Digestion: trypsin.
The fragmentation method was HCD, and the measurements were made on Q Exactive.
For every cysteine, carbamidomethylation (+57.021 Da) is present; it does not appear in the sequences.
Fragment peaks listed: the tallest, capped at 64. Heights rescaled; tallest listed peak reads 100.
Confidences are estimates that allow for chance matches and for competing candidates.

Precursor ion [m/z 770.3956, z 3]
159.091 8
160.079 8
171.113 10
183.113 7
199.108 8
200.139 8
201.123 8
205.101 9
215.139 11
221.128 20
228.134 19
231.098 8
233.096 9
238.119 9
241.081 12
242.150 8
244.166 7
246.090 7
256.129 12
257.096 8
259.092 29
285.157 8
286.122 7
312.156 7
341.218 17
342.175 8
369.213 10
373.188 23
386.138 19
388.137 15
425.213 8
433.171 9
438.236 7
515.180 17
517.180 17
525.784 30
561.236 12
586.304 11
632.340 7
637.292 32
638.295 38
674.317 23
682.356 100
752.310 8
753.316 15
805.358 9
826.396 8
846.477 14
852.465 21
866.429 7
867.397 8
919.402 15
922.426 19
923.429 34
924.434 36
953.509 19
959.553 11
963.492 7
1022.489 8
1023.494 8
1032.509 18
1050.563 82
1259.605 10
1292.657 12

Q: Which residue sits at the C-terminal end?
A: K = lysine.

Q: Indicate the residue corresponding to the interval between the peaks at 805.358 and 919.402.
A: The peaks are 114.044 apart, matching asparagine (N) with residue mass 114.043.

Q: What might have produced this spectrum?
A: MTAEQIMNLNLPTGIPFQYK
Probability: 99%

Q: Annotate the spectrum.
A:
y_5	682.36
y_9	1050.56
y_9^2+	525.78
QIM internal	373.19
b_6	674.32
y_7	852.47
y_8	953.51
LNL internal	341.22
b_8	919.40
b_5	561.24
PTG internal	256.13
LPTG internal	369.21
b_11	1259.61
b_7	805.36
b_2	233.10
b_4	433.17
PTG-H2O internal	238.12
a_2	205.10
NLN internal	342.18
y_3	438.24
b_3-H2O	286.12

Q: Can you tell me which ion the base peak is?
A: The annotation at m/z 682.356 is y_5, which stands for the last 5 residues (PFQYK), charge 1+.

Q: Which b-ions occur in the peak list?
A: b2, b4, b5, b6, b7, b8 and b11.